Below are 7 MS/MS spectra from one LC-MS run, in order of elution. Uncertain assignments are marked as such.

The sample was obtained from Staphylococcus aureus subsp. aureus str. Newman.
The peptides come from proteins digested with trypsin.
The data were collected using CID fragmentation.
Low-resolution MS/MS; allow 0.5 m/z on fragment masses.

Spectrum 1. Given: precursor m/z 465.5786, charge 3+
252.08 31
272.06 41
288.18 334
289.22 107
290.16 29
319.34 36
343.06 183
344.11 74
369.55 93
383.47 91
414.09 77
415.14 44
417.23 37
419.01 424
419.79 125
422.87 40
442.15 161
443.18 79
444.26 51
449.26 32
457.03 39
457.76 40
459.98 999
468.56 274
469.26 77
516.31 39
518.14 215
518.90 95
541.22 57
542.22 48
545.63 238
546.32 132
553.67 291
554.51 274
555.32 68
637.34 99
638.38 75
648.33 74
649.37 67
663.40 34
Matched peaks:
y7++	419.01
y2	288.18
y10++	553.67
y8++	468.56
y9++	518.14
b3-H2O	343.06
b4-H2O	442.15
y5	637.34
y10+++	369.55
y6++	383.47
b5-H2O	541.22
b2-H2O	272.06
Match: EC[Carbamidomethyl]AVVAKPHDIR (almost certain)
Precursor error: +0.3 ppm | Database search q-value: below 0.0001 | Precursor neutral mass: 1393.714 Da

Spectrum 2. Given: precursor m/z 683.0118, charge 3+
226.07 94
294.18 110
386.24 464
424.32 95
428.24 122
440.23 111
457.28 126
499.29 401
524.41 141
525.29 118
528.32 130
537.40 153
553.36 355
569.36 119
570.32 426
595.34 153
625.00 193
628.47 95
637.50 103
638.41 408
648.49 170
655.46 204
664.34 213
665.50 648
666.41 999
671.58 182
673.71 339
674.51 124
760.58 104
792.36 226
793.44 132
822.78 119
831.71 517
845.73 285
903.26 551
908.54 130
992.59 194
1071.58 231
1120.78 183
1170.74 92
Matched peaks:
y16++	903.26
b15++	831.71
y3	386.24
y15++	845.73
y6	792.36
y5	664.34
y8	992.59
y6 13C	793.44
b5 or b10++	528.32
y13++	760.58
b12++	628.47
b2-NH3	226.07
Match: NKDGINAKVDSIQYDPNR (highly likely)
Precursor error: +0.3 ppm | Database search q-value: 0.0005 | Precursor neutral mass: 2046.014 Da

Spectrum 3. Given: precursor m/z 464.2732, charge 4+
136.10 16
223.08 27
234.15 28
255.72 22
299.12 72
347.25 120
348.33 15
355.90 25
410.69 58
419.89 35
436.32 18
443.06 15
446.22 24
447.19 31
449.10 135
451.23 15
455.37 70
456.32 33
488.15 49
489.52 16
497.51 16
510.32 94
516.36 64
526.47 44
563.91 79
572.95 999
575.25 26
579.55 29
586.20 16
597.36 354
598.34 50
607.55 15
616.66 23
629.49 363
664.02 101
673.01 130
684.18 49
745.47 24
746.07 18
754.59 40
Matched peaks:
b10++	572.95
b11++	629.49
y5	597.36
b12+++	449.10
b12++	673.01
y3	347.25
b12-H2O++	664.02
y4	510.32
b9++	516.36
y5 13C	598.34
y9++	526.47
b13++	754.59
y2	234.15
y6++	355.90
y4++	255.72
Match: LKEVPVHVELISYISK (highly likely)
Precursor error: -1.4 ppm | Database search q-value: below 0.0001 | Precursor neutral mass: 1853.064 Da

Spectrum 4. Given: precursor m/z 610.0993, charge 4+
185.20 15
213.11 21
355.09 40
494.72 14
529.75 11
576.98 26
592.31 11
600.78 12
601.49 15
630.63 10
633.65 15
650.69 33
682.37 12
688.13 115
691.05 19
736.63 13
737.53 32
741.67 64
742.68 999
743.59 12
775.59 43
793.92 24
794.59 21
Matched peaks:
y19+++	742.68
y18+++	688.13
y13++	741.67
y20+++	775.59
y6++	355.09
y17+++	650.69
y10++	576.98
b2	213.11
Match: LVYIKEPITDLSLENIQAHLK (almost certain)
Precursor error: +2.2 ppm | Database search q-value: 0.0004 | Precursor neutral mass: 2436.368 Da

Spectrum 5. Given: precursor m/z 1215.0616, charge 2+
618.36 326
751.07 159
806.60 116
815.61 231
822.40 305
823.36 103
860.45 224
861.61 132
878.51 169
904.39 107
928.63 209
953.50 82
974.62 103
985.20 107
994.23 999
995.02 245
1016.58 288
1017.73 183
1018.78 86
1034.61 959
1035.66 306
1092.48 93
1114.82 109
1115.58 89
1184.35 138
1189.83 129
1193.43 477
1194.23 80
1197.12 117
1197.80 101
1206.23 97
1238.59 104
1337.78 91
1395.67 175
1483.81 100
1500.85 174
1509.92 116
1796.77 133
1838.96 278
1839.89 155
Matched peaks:
y17++	994.23
y9	1034.61
y5	618.36
y9 13C	1035.66
y9-H2O	1016.58
y16-NH3	1838.96
y14++	815.61
y16++	928.63
y9-H2O 13C	1017.73
b12	1395.67
y13	1500.85
y13++	751.07
y16-NH3 13C	1839.89
y14-H2O++	806.60
y17-H2O++	985.20
y8-NH3	904.39
y13-NH3	1483.81
parent-H2O++	1206.23
b9	1092.48
y12	1337.78
Match: VTIEMPEEYMGDIMGDVTSRR (highly likely)
Precursor error: +0.6 ppm | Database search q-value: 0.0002 | Precursor neutral mass: 2428.109 Da

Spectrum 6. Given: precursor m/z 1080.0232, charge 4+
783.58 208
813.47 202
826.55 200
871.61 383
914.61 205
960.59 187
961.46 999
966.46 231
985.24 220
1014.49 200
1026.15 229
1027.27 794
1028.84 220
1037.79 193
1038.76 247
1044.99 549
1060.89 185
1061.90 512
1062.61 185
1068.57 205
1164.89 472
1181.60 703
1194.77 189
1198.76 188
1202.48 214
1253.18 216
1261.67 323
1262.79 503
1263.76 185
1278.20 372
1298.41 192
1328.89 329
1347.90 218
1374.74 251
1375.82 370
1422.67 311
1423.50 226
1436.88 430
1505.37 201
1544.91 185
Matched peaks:
y26+++	961.46
b18++	1061.90
b31+++	1164.89
b12	1436.88
b34+++	1278.20
b8	966.46
b32+++	1202.48
y7	826.55
b23++	1298.41
Match: IYSEEDKTLEIDVRDEGEVTASDITHDSDVEILNPELK (about even)
Precursor neutral mass: 4316.064 Da

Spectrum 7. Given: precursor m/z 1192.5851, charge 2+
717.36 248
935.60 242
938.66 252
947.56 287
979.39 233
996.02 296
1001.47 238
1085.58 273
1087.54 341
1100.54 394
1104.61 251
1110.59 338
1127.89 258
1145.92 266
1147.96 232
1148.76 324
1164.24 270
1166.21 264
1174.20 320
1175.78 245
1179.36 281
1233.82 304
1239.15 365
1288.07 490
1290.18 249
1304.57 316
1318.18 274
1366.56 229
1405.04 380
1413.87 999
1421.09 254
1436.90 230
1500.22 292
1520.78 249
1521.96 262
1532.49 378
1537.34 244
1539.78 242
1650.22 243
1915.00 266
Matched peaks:
y12	1413.87
Match: ELGAC[Carbamidomethyl]VIDIGEDVTQVAFYER (about even); HQLENIIVMDENGKMNDKAGK (less likely)
Precursor neutral mass: 2383.156 Da